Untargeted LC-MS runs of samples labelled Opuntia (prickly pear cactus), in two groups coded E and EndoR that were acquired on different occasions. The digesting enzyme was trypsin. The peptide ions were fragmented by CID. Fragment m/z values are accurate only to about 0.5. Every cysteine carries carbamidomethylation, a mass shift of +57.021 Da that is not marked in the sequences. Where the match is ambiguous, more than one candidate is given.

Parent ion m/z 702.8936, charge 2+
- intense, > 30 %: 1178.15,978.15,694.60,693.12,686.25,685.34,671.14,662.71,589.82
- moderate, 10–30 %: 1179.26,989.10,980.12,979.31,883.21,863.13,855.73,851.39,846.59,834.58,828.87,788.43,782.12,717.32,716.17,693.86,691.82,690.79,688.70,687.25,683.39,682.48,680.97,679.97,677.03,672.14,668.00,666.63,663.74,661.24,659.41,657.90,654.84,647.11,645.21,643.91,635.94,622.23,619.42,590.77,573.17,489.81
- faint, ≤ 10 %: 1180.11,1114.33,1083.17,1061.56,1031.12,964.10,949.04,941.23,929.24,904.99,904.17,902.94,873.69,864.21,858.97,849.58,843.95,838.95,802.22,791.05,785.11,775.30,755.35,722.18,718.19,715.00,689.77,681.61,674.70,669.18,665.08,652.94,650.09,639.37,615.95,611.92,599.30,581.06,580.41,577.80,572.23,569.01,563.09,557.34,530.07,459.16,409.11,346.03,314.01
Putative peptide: LISLDM(ox)GSLLAGAK
Match probability: 99%
Modified residues: oxidation on M6
Chemical formula: C61H109N15O20S
Bond coverage: 8 of 13
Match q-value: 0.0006
Precursor neutral mass: 1403.773 Da
Stretches of unproven order: G7-S8, A11-K14
Peaks accounted for:
  589.82 y(12)^2
  694.60 precursor-17^2
  978.15 y(10)
  1178.15 y(12)
  671.14 b(6)-18
  693.86 precursor-18^2
  716.17 y(8)
  979.31 y(10) isotope
  1179.26 y(12) isotope
  863.13 y(9)
  572.23 y(6)
  314.01 b(3)
  346.03 y(4)
  409.11 b(4)-18
  459.16 y(5)
  864.21 y(9) isotope